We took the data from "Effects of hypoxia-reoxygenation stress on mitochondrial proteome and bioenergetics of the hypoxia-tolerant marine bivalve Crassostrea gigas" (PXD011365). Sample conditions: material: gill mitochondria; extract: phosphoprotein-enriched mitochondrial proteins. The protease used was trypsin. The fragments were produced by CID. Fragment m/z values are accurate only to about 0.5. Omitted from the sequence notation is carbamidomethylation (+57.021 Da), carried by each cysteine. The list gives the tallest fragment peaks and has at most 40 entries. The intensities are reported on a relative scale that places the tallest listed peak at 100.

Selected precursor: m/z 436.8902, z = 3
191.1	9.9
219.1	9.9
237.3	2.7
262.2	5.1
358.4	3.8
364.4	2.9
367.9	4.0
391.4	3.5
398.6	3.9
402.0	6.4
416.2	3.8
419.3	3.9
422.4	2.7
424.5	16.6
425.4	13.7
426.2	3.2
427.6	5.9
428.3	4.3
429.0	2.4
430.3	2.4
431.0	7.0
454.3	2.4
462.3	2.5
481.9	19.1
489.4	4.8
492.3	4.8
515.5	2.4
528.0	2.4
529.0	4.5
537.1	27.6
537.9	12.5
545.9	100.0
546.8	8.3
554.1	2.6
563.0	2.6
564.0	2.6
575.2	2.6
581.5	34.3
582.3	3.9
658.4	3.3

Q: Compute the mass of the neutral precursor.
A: 1307.649 Da = 3 × (m/z − 1.00728).

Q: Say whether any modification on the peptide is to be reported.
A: No, none to report.

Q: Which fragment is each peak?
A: y9(2+) at 545.9, y10(2+) at 581.5, y9-18(2+) at 537.1, y8(2+) at 481.9, y7(2+) at 424.5, b2 at 219.1, a2 at 191.1, y2 at 262.2, y4 at 492.3, y6(2+) at 367.9, b5 at 575.2, b4 at 462.3

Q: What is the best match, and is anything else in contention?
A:
1. FAQDINKTESR (firm)